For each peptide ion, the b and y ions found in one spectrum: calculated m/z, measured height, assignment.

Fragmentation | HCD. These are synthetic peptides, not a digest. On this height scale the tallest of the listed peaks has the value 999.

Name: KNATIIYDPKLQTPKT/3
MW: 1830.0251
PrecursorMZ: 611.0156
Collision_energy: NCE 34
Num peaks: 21
120.066 285 y1
243.145 95 b2
248.160 143 y2
314.182 71 b3
345.213 428 y3
408.253 119 y7++
415.230 119 b4
446.261 190 y4
456.779 999 y8++
528.314 405 b5
574.320 71 y5
641.398 333 b6
652.366 48 y11++
687.404 381 y6
804.461 71 b7
815.499 143 y7
912.551 333 y8
919.488 523 b8
1027.578 95 y9
1190.642 119 y10
1303.726 48 y11

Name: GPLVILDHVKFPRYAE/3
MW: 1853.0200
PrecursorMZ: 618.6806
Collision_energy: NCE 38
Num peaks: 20
148.060 30 y1
155.081 999 b2
219.098 20 y2
268.166 450 b3
367.234 60 b4
538.262 30 y4
573.806 290 y9++
631.320 130 y10++
635.315 390 y5
687.862 160 y11++
744.404 250 y12++
782.383 380 y6
793.938 180 y13++
850.480 100 y14++
910.478 709 y7
1009.547 300 y8
1146.605 120 y9
1261.632 120 y10
1374.716 60 y11
1487.801 20 y12

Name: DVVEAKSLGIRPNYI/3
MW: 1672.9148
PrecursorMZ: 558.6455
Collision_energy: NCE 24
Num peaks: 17
132.102 200 y1
215.103 285 b2
295.165 29 y2
314.171 57 b3
443.214 29 b4
506.261 29 y4
580.843 29 y10++
584.838 43 b11++
616.362 128 y11++
662.362 43 y5
680.883 271 y12++
690.386 271 b13++
729.378 43 b7
730.417 999 y13++
771.917 357 b14++
832.468 71 y7
1032.584 29 y9

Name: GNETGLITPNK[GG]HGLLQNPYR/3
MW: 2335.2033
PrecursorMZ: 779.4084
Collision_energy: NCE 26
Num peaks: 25
172.072 200 b2
175.119 30 y1
301.114 130 b3
402.162 80 b4
435.235 40 y3
459.183 40 b5
549.278 60 y4
572.267 100 b6
670.365 30 y10++
677.337 40 y5
685.352 40 b7
727.387 50 y11++
775.913 709 y12++
786.399 20 b8
790.421 60 y6
826.437 999 y13++
882.979 679 y14++
903.505 30 y7
939.521 200 y15++
960.526 130 y8
968.032 699 y16++
1018.555 420 y17++
1083.077 60 y18++
1097.585 50 y9
1550.819 30 y12

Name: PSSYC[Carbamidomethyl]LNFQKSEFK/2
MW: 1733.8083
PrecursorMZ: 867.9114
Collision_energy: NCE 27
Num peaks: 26
147.113 100 y1
185.092 170 b2
272.124 270 b3
294.181 729 y2
423.224 100 y3
435.187 100 b4
510.256 460 y4
595.218 70 b5
638.351 280 y5
650.821 80 y10++
708.302 220 b6
721.324 260 b12++
732.353 200 y11++
766.409 280 y6
775.869 999 y12++
794.859 190 b13++
819.385 709 y13++
913.478 340 y7
969.413 90 b8
1027.521 709 y8
1097.472 200 b9
1140.605 390 y9
1225.567 190 b10
1300.635 430 y10
1441.642 220 b12
1463.699 140 y11

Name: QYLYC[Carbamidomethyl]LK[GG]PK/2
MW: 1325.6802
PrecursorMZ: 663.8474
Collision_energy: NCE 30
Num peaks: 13
147.113 120 y1
244.166 839 y2
292.129 370 b2
405.213 290 b3
461.744 110 y6++
486.303 480 y3
518.286 30 y7++
568.277 60 b4
599.388 260 y4
759.418 909 y5
922.482 999 y6
1035.566 749 y7
1198.629 60 y8

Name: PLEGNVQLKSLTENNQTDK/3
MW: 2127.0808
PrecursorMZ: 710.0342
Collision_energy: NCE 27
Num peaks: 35
147.113 615 y1
211.144 359 b2
262.140 77 y2
340.187 154 b3
363.187 77 y3
475.215 102 y8++
491.246 26 y4
511.251 51 b5
533.798 77 b10++
590.340 26 b11++
605.289 51 y5
610.320 77 b6
639.320 77 y11++
640.864 205 b12++
695.862 51 y12++
719.332 102 y6
738.378 102 b7
759.892 51 y13++
809.426 154 y14++
819.428 77 b15++
848.374 102 y7
851.462 102 b8
866.447 230 y15++
883.458 128 b16++
894.958 359 y16++
933.981 128 b17++
949.422 282 y8
959.479 999 y17++
979.557 26 b9
991.495 333 b18++
1016.021 487 y18++
1062.506 102 y9
1149.538 307 y10
1277.633 77 y11
1390.717 51 y12

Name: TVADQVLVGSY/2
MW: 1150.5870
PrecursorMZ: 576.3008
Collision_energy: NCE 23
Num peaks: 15
182.081 999 y1
201.123 180 b2
269.113 210 y2
326.135 280 y3
387.187 30 b4
425.203 150 y4
515.246 30 b5
538.287 130 y5
614.314 120 b6
637.356 30 y6
727.398 170 b7
826.467 150 b8
883.488 60 b9
951.478 40 y9
970.520 170 b10

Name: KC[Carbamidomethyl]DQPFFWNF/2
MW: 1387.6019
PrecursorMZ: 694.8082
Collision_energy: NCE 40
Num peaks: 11
166.086 709 y1
280.129 460 y2
289.133 190 b2
315.139 90 b5++
404.160 170 b3
466.208 30 y3
532.218 999 b4
629.271 100 b5
776.340 420 b6
923.408 340 b7
1109.487 30 b8

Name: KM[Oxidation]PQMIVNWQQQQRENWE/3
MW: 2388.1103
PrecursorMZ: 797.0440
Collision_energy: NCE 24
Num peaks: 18
148.060 444 y1
334.140 333 y2
572.786 111 b9++
636.815 111 b10++
716.324 222 y10++
733.326 333 y5
745.374 222 b6
764.874 222 b12++
844.442 222 b7
861.385 222 y6
906.953 222 b14++
958.485 222 b8
971.475 222 b15++
989.444 111 y7
1028.496 999 b16++
1057.497 222 y16++
1117.502 222 y8
1121.536 222 b17++

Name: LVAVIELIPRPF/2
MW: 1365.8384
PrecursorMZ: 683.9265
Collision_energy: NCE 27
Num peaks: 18
213.160 569 b2
263.139 80 y2
284.197 999 b3
383.265 420 b4
419.240 40 y3
492.797 20 y8++
496.349 80 b5
516.293 859 y4
625.392 120 b6
629.377 290 y5
738.476 80 b7
742.461 250 y6
851.560 10 b8
871.504 370 y7
984.588 440 y8
1083.656 100 y9
1104.714 10 b10
1154.693 200 y10

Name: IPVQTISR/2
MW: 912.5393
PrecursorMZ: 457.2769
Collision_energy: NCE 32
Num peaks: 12
175.119 50 y1
211.144 120 b2
262.151 60 y2
302.674 20 y5++
310.213 20 b3
352.208 20 y6++
375.235 50 y3
400.735 719 y7++
476.283 340 y4
604.341 999 y5
703.410 689 y6
800.462 539 y7

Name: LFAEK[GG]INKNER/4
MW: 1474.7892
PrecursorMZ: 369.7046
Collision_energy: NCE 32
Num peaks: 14
175.119 360 y1
261.160 110 b2
273.653 40 y4++
304.162 150 y2
330.675 110 y5++
387.217 160 y6++
418.204 509 y3
508.286 250 y7++
546.299 380 y4
572.807 120 y8++
608.326 230 y9++
660.342 999 y5
773.426 719 y6
1015.564 30 y7